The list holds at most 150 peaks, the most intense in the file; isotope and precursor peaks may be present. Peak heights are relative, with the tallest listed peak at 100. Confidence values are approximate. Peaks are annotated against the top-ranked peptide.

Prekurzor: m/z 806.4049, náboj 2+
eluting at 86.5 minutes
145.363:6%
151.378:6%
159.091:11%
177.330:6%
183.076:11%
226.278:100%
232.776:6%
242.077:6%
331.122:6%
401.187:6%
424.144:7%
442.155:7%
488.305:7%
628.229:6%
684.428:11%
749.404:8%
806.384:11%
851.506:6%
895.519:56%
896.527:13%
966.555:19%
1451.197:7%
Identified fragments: y4 488.305, y6 684.428, y8 895.519, y9 966.555, b2-H2O 183.076, b5-H2O 442.155, b6-H2O 628.229, Imm-W 159.091, y8+i 896.527
Possible sequences:
1) EAGSDWAPNPVELVK (0.90)
Modified residues: none
Calculated monoisotopic mass: 1610.7940 Da
Precursor error: +0.8 ppm
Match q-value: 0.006
Source protein: Iron-sulfur cluster biosynthesis family (CHLRE_07g338350v5, A0A2K3DKE5)
Protein positions: 93-107
Protein's organism: Chlamydomonas reinhardtii
Observed mass: 1610.795 Da

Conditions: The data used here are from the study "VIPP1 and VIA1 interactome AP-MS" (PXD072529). The study covers Synechocystis sp. PCC 6803 and Chlamydomonas reinhardtii. The sample: extract: co-immunoprecipitation eluate, in-gel trypsin digest. Digestion: trypsin. Fragmented by HCD.